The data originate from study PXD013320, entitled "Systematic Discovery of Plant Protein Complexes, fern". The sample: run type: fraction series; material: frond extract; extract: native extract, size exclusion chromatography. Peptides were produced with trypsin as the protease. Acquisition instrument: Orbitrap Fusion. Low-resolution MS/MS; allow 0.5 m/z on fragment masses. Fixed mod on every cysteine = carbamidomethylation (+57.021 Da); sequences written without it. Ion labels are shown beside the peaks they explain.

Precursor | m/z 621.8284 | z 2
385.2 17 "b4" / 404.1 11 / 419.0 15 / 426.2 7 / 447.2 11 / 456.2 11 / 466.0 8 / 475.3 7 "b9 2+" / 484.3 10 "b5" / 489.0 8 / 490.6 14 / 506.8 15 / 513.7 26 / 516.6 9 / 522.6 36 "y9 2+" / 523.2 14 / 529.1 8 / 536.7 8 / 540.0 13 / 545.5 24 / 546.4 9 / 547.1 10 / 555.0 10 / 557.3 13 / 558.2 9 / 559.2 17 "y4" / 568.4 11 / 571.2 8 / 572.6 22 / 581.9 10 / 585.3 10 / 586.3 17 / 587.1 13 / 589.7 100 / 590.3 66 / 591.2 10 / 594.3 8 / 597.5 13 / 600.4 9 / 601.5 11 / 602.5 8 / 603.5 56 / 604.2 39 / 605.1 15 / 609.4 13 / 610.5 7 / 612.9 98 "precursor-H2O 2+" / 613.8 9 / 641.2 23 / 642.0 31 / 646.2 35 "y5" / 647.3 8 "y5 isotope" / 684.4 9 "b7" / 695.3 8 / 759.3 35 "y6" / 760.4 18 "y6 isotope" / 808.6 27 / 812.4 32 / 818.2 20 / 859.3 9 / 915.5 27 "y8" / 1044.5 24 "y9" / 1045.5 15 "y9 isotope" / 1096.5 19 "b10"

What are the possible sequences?
VVEGVLSHQM[Oxidation]K
Confidence: 99%

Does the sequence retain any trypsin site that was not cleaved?
No, none.

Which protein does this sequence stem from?
ERBB-3 BINDING PROTEIN 1 (KP509_06G082300, A0A8T2UPR5), residues 181 to 191.